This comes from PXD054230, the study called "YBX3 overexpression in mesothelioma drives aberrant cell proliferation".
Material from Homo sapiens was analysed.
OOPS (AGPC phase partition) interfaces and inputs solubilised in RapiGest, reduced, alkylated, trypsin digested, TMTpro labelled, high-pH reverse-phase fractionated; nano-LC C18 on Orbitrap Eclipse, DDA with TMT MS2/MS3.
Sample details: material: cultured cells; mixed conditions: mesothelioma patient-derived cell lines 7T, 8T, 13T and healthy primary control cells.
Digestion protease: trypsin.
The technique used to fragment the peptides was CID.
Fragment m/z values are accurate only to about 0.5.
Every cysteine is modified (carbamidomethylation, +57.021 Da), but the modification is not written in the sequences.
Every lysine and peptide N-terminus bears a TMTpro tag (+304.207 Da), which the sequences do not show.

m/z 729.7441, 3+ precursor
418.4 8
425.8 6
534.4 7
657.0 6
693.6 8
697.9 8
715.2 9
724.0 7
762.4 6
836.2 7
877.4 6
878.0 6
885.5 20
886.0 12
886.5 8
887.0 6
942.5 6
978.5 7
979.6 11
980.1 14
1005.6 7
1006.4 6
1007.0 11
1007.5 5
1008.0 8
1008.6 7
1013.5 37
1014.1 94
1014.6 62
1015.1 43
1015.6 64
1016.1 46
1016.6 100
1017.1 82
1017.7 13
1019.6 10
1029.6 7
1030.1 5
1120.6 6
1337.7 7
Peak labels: 418.4 [b1], 425.8 [b2^2+], 534.4 [b4^2+], 657.0 [b7^2+], 724.0 [parent-H2O^3+], 762.4 [y6], 836.2 [b10^2+], 885.5 [y13^2+], 1007.0 [b13^2+], 1019.6 [y9], 1120.6 [y10], 1337.7 [y12]
Leading candidate: IKGCTGSLNMTLQR, good, 90%
Chemical formula: C80[13C]14H165N23[15N]4O27S2; Mass error: -2.6 ppm; Explained intensity: 13%; From protein: PDZ and LIM domain protein 5 (PDLIM5, Q96HC4); Protein positions: 70-83; Taxon: Homo sapiens